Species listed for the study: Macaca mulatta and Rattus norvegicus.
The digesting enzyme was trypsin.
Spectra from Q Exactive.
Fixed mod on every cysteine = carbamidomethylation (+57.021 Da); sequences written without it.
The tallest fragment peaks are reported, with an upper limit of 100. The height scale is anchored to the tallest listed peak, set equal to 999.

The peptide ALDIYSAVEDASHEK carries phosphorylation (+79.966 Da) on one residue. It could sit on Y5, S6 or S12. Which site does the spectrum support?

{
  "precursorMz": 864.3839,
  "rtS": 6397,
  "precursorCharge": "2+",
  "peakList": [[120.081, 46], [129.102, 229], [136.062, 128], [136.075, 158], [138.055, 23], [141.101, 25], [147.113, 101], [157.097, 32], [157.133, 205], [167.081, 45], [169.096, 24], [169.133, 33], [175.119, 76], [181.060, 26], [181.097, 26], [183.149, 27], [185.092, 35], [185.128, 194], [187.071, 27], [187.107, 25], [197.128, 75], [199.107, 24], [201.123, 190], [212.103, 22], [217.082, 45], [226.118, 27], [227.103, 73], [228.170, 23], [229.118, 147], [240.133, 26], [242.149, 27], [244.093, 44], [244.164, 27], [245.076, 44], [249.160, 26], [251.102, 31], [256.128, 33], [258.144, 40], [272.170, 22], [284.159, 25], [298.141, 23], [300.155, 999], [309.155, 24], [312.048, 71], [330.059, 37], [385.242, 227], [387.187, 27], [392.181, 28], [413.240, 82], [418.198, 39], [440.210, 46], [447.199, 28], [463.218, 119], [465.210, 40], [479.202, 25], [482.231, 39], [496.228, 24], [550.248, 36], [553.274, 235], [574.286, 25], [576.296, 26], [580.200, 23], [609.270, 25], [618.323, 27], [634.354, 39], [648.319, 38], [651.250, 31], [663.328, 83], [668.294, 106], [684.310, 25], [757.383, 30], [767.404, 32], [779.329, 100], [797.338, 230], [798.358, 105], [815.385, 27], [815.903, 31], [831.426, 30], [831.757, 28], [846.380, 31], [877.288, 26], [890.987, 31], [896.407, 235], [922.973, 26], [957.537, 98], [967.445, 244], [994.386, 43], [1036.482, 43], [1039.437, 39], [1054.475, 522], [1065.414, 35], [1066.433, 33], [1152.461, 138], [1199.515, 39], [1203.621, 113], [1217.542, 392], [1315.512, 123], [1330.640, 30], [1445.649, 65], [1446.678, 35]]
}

Answer: S12 (ALDIYSAVEDAS[+79.9663]HEK). ion(s): b6 at 663.328, y8 at 994.386 and y9 at 1065.414 | fits: S12 | does not fit: S6. The ion evidence from b6 at 663.328, y8 at 994.386 and y10 at 1152.461 matches a modified S12 and not a modification on Y5.

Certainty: 0.99
Annotated peaks: b3 (300.155); y10-H3PO4 (1054.475); y11-H3PO4 (1217.542); y9-H3PO4 (967.445); y5-H3PO4 (553.274); y8-H3PO4 (896.407); y7-H3PO4 (797.338); y1-H2O (129.102); a4 (385.242); a2 (157.133); b2 (185.128); int LD-CO (201.123); imm(Y) (136.075); int LD (229.118); y10 (1152.461); y11 (1315.512); y6-H3PO4 (668.294); y1 (147.113); b6 (663.328); b4 (413.240); y13-H3PO4 (1445.649); int ED-CO (217.082); int ED (245.076); y8 (994.386); y2-H2O (258.144); y4-H3PO4 (482.231); y9 (1065.414); int YS (251.102); y5 (651.250); y12-H3PO4 (1330.640); int DIY (392.181); parent-H3PO4++ (815.385); int DA (187.071); int SAVE (387.187); b5 (576.296); y11-H3PO4++ (609.270)